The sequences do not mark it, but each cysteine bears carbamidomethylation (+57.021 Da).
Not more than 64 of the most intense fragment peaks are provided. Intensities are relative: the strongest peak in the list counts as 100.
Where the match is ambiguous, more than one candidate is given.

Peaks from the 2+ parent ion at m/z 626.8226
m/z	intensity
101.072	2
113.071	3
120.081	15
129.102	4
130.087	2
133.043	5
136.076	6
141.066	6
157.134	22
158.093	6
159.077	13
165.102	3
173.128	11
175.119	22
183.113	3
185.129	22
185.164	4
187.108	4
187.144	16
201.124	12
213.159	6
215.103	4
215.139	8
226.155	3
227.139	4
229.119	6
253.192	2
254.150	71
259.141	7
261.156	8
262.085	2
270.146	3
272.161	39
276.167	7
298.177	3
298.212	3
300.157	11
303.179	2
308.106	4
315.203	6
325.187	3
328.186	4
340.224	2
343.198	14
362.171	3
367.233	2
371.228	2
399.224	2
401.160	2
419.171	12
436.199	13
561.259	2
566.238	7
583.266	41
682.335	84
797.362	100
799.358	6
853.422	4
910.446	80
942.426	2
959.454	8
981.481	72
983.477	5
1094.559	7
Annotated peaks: 175.12 = y1+, 276.17 = y2+, 436.20 = y3+, 583.27 = y4+, 682.34 = y5+, 797.36 = y6+, 910.45 = y7+, 981.48 = y8+, 1094.56 = y9+, 159.08 = b2+, 272.16 = b3+, 343.20 = b4+, 158.09 = y1-NH3+, 259.14 = y2-NH3+, 419.17 = y3-NH3+, 566.24 = y4-NH3+, 141.07 = b2-H2O+, 254.15 = b3-H2O+, 325.19 = b4-H2O+, 315.20 = a4+, 157.13 = int. LA-CO, 173.13 = int. SL-CO, 183.11 = int. SL-H2O, 185.13 = int. LA, 187.11 = int. DV-CO, 201.12 = int. SL, 215.10 = int. DV, 229.12 = int. LD, 262.09 = int. CT, 298.21 = int. LAL, 300.16 = int. ALD, 308.11 = int. FC, 328.19 = int. LDV, 362.17 = int. DVF, 399.22 = int. ALDV, 120.08 = Imm-F, 133.04 = Imm-C(cam)
Matches:
#1 ASLALDVFCTR 0.99
Molecular formula: C54H89N15O17S
Monoisotopic mass: 1251.6282 Da
Matched intensity: 87%
Cleavages seen: 9 of 10
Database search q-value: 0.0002
Neutral mass: 1251.631 Da
Stretches of unproven order: A1-S2

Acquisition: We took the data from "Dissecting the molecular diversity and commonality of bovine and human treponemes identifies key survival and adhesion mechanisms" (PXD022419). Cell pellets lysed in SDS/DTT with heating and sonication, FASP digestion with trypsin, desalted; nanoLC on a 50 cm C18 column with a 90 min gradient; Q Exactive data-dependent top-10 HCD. The sample: organism: Treponema pedis; material: cell pellet. The digestion used trypsin. Spectrometer: Q Exactive.